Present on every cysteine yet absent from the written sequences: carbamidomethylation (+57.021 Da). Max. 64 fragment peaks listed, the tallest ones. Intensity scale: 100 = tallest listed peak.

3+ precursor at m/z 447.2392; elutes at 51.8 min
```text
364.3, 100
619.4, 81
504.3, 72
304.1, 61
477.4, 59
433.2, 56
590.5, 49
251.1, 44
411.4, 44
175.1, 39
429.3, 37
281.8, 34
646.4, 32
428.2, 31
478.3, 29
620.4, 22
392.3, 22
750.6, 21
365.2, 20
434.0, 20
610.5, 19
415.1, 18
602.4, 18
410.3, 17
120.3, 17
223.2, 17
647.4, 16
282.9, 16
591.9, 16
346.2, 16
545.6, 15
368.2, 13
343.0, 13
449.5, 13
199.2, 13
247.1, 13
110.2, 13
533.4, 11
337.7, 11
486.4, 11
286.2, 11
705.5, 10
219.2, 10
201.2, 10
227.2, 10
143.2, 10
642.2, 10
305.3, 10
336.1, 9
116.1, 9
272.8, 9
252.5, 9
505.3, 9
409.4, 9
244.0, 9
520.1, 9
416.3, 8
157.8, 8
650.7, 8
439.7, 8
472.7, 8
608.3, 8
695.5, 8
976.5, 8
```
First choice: IIHLLMDAEER
Probability correct: 99%
PTMs: none
Theoretical neutral mass: 1338.6966 Da
Precursor error: -0.6 ppm
Backbone bonds with an ion: 9 of 10
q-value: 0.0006
Protein: Formylmethanofuran dehydrogenase subunit A (Mext_1826, A0ABF7PFH0)
Residues: 390-400
Species: Methylorubrum extorquens
Residues the ladder does not order: none
Fragment matches: H immonium = 110.2; y1 = 175.1; a2 = 199.2; b2 = 227.2; y2 = 304.1; b3 = 364.3; b3+i = 365.2; y3 = 433.2; b4 = 477.4; y4 = 504.3; y4+i = 505.3; b5 = 590.5; y5 = 619.4; y5+i = 620.4; y8 = 976.5

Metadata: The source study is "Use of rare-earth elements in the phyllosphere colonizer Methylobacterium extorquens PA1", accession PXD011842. organism=Methylorubrum extorquens PA1. Sample details: strain: PA1; material: bacterial cells. Digested with trypsin. Note that the data were acquired on Orbitrap Fusion with HCD fragmentation. Expect fragment mass errors of up to 0.5 m/z.